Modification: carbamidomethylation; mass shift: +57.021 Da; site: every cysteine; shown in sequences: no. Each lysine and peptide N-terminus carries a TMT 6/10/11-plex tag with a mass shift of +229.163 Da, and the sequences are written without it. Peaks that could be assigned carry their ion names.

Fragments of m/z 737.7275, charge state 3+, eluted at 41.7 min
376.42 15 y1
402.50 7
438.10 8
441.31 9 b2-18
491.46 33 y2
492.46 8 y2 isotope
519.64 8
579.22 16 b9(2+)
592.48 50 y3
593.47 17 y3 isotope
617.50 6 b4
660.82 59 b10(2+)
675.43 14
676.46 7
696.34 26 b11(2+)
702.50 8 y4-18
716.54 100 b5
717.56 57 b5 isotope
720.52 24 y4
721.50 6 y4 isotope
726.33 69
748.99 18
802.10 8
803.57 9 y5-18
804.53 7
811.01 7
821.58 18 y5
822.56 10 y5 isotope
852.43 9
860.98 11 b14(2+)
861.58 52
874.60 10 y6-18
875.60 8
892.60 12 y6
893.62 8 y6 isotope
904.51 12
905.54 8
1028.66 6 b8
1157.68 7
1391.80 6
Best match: QTSAVPSQQYATQTDK
Certainty: firm
Modified residues: only the fixed ones; Precursor error: +1.0 ppm; Share of listed intensity explained: 67%; Protein match: Retroelement silencing factor 1 (RESF1, Q9HCM1); Position in protein: 260-275; Species: Homo sapiens; Precursor neutral mass: 2210.161 Da; Order taken from the database: Q1-A4, P6-Q8

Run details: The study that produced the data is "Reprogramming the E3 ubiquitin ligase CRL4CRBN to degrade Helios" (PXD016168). Organism(s): Homo sapiens. Conditions of this sample: run type: fraction series; strain: Jurkat; material: cells; health: T-cell acute lymphoblastic leukemia cell line; time: 4 hours; tmt channels: vehicle (DMSO) x3, ALV1 1 µM, ALV2 1 µM; fraction: 21. The protein sample was treated with trypsin for digestion. Recorded with CID fragmentation (instrument: Orbitrap Fusion Lumos). MS2 resolution: low (0.5 m/z tolerance).